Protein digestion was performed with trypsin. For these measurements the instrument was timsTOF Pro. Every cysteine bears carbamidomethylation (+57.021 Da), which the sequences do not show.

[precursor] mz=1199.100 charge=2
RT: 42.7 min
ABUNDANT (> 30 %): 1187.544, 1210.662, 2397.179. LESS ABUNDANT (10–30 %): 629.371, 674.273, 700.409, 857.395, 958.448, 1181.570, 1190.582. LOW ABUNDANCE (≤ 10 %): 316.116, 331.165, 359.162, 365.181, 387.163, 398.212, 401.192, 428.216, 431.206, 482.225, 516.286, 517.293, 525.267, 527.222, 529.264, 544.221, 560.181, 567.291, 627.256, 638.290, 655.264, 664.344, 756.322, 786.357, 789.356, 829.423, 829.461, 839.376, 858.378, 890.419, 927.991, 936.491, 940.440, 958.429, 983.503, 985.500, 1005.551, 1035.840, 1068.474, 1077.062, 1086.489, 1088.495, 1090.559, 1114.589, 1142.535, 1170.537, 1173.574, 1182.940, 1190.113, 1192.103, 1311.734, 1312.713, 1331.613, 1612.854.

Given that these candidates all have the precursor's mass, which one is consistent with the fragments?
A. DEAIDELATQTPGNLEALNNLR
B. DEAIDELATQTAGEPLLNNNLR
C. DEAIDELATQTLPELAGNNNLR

Select A (DEAIDELATQTPGNLEALNNLR).

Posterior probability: 99%
Peaks accounted for:
516.286  y4
629.371  y5
700.409  y6
829.461  y7
1210.662  y11
1077.062  y20²⁺
316.116  b3
544.221  b5
786.357  b7
857.395  b8
958.429  b9
1086.489  b10
1187.544  b11
655.264  b6-H2O
839.376  b8-H2O
940.440  b9-H2O
1068.474  b10-H2O
1170.537  b11-NH3
1190.113  precursor-H2O²⁺
1190.582  precursor-NH3²⁺
2397.179  precursor
428.216  internal TQTP